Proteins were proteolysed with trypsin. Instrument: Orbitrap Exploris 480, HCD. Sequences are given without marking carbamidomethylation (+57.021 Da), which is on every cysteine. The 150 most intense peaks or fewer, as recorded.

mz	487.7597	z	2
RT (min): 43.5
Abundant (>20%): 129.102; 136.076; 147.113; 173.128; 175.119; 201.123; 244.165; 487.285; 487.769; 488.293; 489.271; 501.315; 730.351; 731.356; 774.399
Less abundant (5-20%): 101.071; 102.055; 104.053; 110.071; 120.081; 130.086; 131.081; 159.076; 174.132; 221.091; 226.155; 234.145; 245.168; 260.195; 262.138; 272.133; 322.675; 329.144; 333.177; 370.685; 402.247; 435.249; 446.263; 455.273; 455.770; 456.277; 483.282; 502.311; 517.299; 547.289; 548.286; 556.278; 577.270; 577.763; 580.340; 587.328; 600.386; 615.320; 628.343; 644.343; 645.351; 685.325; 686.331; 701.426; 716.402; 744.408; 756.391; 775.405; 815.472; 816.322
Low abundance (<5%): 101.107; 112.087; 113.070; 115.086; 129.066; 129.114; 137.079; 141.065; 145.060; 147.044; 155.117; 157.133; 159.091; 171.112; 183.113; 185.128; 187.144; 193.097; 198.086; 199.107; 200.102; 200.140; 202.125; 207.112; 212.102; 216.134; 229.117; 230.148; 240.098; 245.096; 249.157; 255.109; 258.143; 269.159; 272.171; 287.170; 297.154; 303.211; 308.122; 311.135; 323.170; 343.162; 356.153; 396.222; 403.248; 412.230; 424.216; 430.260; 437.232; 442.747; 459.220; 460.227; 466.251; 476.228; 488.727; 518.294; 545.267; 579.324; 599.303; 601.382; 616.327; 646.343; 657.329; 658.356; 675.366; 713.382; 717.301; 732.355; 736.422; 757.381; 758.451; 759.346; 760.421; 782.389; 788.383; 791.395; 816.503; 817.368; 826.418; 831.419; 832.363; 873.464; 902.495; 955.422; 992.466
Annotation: 147.113 is y1, 262.138 is y2, 333.177 is y3, 446.263 is y4, 517.299 is y5, 645.351 is y6, 774.399 is y7, 873.464 is y8, 437.232 is y8²⁺, 201.123 is b2, 713.382 is b7, 129.102 is y1-H2O, 130.086 is y1-NH3, 756.391 is y7-H2O, 757.381 is y7-NH3, 183.113 is b2-H2O, 173.128 is a2, 311.135 is internal EQA-H2O, 329.144 is internal EQA, 101.071 is immonium Q, 101.107 is immonium K, 102.055 is immonium E, 174.132 is a2 isotope, 202.125 is b2 isotope, 775.405 is y7 isotope
Peptide: TVEQAIADK
Posterior probability: 0.99
Could also be: n/a
PTMs: none | Chemical formula: C41H71N11O16 | Monoisotopic mass: 973.5080 Da | Explained intensity: 28% | Cleavages seen: 8 of 8 | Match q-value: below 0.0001 | Stretches of unproven order: none
Likely interfering peptide: ASGGTVVGAVR [z=2] - 159.076 is b2, 175.119 is y1, 402.247 is y4, 501.315 is y5, 600.386 is y6, 701.426 is y7, 758.451 is y8, 815.472 is y9